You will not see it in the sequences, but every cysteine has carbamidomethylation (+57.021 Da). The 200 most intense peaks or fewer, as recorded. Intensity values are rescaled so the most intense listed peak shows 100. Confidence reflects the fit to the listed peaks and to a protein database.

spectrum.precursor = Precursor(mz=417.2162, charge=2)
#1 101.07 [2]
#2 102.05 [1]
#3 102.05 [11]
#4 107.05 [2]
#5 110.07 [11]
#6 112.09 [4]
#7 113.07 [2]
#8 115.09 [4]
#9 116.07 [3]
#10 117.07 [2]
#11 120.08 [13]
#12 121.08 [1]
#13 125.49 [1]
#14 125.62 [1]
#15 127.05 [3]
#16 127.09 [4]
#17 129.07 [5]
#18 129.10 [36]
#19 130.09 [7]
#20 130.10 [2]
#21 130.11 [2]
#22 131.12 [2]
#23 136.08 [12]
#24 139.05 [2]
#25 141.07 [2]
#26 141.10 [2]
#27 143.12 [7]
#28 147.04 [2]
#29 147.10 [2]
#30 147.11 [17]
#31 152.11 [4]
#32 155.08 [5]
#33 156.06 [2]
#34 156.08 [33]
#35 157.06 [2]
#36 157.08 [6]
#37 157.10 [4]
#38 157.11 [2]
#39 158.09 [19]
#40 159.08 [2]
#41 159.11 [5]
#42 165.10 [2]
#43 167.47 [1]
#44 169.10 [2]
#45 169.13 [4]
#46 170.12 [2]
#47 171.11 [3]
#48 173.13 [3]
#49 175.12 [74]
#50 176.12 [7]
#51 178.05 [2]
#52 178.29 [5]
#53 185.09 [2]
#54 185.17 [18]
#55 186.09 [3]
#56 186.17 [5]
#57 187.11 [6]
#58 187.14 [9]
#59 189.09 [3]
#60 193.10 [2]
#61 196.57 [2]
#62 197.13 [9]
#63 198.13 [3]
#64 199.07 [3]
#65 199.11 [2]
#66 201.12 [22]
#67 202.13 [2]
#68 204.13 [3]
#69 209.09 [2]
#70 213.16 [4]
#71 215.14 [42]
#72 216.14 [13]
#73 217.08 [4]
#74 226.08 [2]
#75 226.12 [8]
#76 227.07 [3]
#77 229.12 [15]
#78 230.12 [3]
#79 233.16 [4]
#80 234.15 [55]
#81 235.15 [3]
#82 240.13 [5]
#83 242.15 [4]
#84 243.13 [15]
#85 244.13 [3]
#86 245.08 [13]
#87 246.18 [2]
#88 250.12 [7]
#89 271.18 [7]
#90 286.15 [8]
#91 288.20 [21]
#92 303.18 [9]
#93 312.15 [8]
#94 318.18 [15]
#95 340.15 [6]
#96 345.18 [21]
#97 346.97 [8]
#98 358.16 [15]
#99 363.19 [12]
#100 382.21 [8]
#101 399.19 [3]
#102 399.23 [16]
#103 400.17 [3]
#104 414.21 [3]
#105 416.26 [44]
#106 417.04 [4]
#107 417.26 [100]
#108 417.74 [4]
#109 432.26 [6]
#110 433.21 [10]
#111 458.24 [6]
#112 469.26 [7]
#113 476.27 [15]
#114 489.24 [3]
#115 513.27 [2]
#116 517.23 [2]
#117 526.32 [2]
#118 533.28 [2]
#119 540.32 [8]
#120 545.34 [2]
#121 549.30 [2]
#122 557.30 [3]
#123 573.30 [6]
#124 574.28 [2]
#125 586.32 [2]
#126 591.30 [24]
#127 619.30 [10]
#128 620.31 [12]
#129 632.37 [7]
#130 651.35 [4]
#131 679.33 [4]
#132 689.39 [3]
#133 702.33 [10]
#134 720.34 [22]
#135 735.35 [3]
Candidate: LEDLESK (confidence 99%)
PTMs: none | Molecular formula: C35H60N8O15 | Monoisotopic mass: 832.4178 Da | Error: +0.0 ppm | Share of listed intensity explained: 28% | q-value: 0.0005 | Source protein: RIKEN cDNA 1700013H16 gene (1700013H16Rik, Q9DAC5) | Species: Mus musculus | Neutral mass: 832.418 Da | Order taken from the database: none
Fragment annotation:
102.05 → immonium E
129.10 → y1-H2O
130.09 → y1-NH3
130.11 → y1-H2O iso1
147.11 → y1
215.14 → a2
216.14 → y2-H2O
234.15 → y2
235.15 → y2 iso1
243.13 → b2
340.15 → b3-H2O
345.18 → y3-H2O
358.16 → b3
363.19 → y3
476.27 → y4
591.30 → y5
702.33 → y6-H2O
720.34 → y6

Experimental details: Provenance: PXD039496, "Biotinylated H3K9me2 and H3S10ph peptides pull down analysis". Organism: Mus musculus. Protease: trypsin. These spectra were measured on Orbitrap Fusion Lumos. Where isotope peaks gave a fragment's charge, it was converted to its singly charged m/z.